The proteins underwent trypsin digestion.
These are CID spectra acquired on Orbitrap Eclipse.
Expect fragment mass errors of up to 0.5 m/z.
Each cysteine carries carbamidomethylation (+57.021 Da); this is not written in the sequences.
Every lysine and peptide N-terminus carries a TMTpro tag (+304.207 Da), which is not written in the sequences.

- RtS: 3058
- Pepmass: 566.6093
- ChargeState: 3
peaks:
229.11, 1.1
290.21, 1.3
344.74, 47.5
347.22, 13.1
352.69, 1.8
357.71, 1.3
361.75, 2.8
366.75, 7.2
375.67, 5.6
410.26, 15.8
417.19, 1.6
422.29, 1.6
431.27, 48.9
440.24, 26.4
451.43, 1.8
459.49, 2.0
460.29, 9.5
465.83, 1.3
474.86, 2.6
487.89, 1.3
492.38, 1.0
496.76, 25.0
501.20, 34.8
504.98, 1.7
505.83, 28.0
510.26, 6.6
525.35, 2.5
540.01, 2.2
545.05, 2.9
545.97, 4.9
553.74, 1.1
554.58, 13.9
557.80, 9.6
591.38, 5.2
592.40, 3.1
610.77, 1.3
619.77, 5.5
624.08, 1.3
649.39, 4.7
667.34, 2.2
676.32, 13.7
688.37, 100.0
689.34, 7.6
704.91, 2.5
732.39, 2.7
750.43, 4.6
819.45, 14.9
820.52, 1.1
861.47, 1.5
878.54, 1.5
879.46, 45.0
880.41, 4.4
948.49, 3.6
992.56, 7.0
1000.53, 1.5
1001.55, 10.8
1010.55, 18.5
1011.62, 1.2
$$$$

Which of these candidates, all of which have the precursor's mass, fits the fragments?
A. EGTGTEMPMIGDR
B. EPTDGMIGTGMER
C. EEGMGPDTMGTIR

Option A. A count of matched b and y ions gives 17 for A, 1 for B and 1 for C.

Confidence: 99%
Matched peaks: 344.74 [y_6++]; 347.22 [y_3+]; 410.26 [y_7++]; 431.27 [b_6-H2O++]; 440.24 [b_6++]; 460.29 [y_4+]; 474.86 [y_8++]; 496.76 [b_7-H2O++]; 505.83 [b_7++]; 525.35 [y_9++]; 554.58 [b_8++]; 591.38 [y_5+]; 592.40 [b_3+]; 619.77 [b_9++]; 649.39 [b_4+]; 667.34 [b_10-H2O++]; 676.32 [b_10++]; 688.37 [y_6+]; 689.34 [y_6+ isotope]; 704.91 [b_11++]; 732.39 [b_5-H2O+]; 750.43 [b_5+]; 819.45 [y_7+]; 820.52 [y_7+ isotope]; 879.46 [b_6+]; 880.41 [b_6+ isotope]; 948.49 [y_8+]; 992.56 [b_7-H2O+]; 1010.55 [b_7+]; 1011.62 [b_7+ isotope]